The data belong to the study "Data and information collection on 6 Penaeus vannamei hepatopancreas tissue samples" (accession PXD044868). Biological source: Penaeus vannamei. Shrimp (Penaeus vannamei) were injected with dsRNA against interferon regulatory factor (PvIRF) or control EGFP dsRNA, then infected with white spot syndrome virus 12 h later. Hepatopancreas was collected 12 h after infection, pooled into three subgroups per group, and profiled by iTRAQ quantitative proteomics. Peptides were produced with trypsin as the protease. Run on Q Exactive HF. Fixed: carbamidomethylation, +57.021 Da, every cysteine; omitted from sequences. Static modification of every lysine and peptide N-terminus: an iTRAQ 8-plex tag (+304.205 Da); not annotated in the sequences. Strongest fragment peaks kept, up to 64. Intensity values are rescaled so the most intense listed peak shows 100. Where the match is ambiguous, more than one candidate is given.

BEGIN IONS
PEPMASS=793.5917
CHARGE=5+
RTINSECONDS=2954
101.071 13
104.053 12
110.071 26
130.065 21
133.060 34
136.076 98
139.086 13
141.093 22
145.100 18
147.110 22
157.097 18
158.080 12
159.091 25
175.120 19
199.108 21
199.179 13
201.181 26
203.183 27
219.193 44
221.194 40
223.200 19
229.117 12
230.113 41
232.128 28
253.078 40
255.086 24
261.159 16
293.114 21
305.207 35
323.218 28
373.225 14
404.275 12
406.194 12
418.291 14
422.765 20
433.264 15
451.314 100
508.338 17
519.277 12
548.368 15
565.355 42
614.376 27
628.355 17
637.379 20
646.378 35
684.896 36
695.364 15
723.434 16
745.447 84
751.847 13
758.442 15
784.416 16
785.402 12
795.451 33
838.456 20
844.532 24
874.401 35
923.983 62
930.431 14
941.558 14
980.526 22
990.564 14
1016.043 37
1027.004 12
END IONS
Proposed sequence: QVNVPVM[+15.9949]TNNDCDSVYGIVGDGVVCIDGTGGK, 90%
Mass error: -1.3 ppm
Explained intensity: 29%
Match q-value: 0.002
Protein match: chymotrypsin (chymotrypsin A, O18487)
Protein positions: 185-216
Organism: Penaeus vannamei
Neutral mass: 3962.922 Da
Annotated peaks:
imm. Q 101.071
imm. M 104.053
imm. Y 136.076
b1 433.264
y1 451.314
y2 508.338
y3 565.355
b3-18 628.355
b3 646.378
y5 723.434
b4 745.447
y6 838.456
b6 941.558